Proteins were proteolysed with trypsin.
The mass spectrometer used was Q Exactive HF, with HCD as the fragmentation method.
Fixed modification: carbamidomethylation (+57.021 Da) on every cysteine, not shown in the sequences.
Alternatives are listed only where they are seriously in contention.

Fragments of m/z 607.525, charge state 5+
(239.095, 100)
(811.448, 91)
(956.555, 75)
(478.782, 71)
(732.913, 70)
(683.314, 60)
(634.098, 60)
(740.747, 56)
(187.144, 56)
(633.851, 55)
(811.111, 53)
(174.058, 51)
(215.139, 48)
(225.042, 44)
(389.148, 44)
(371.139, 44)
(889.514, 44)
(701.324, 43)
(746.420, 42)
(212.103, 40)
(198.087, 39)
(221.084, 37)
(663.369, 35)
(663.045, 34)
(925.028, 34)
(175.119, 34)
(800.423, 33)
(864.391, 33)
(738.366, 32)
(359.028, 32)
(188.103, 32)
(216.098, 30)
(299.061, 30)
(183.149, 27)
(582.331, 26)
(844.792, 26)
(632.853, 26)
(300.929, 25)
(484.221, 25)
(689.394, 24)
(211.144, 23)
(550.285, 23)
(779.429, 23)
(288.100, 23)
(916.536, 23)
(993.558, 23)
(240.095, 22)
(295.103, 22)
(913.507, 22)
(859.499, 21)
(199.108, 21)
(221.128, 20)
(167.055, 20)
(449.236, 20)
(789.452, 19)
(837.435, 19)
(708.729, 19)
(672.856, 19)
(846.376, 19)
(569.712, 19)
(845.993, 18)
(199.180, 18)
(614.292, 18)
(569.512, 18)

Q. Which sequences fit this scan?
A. [Acetyl]-MNTLTPNPHHASLLSLTHLLHLTHHR, 99%

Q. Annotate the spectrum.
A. 811.448 [y21+++ isotope], 732.913 [y12++], 683.314 [b6-NH3], 740.747 [y19+++], 811.111 [y21+++], 174.058 [b1], 389.148 [b3], 371.139 [b3-H2O], 889.514 [y15++], 663.369 [y5], 925.028 [y16++], 175.119 [y1], 800.423 [y6], 582.331 [y9++], 844.792 [y22+++], 632.853 [y10++], 484.221 [b4-H2O], 689.394 [y11++], 550.285 [y4], 288.100 [b2], 993.558 [y17++], 913.507 [y7], 449.236 [y3], 789.452 [y13++], 845.993 [y14++]

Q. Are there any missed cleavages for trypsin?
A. No missed cleavages.

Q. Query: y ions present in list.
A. y1, y3, y4, y5, y6, y7, y9, y10, y11, y12, y13, y14, y15, y16, y17, y19, y21 and y22.

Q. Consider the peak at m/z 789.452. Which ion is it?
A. The ion y13++ gives the peak at m/z 789.452; it corresponds to the last 13 residues (LSLTHLLHLTHHR), charge 2+.

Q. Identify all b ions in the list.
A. b1, b2 and b3.